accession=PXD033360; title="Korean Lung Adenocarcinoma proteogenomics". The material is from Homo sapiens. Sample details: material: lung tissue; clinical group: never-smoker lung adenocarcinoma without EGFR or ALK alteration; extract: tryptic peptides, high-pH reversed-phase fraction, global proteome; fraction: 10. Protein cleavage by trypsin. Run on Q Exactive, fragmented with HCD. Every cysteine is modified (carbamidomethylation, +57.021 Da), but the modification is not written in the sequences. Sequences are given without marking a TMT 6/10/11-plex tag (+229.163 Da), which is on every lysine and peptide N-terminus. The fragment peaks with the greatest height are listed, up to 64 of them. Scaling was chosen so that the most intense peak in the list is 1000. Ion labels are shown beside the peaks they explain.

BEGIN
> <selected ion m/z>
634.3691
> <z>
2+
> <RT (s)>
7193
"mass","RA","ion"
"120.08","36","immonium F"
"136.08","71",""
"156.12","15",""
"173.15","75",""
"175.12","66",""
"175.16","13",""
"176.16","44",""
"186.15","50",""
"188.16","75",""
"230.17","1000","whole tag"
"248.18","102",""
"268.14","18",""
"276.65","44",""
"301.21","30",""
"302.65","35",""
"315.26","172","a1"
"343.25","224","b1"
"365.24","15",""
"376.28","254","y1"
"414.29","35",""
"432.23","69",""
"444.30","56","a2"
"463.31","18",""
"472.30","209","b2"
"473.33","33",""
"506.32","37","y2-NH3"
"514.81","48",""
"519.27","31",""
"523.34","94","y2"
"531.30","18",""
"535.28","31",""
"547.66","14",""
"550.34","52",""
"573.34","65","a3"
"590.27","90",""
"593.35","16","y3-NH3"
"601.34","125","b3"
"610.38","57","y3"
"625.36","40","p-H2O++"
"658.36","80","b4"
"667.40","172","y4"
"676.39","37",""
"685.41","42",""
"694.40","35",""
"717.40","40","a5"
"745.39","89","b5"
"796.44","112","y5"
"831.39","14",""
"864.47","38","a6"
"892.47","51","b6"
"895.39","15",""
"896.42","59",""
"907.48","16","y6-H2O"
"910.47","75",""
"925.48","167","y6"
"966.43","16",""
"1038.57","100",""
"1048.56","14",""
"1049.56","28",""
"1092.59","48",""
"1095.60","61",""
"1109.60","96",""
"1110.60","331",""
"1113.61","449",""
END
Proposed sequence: LEEGSFK - 0.99
Modified residues: only the fixed ones
Formula: C52[13C]8H96N10[15N]2O17
Calculated mass: 1266.7225 Da
Bonds covered: 6 of 6
Protein match: Transcription elongation factor A protein-like 1 (TCEAL1, Q15170)
Position in protein: 97-103
Neutral mass: 1266.724 Da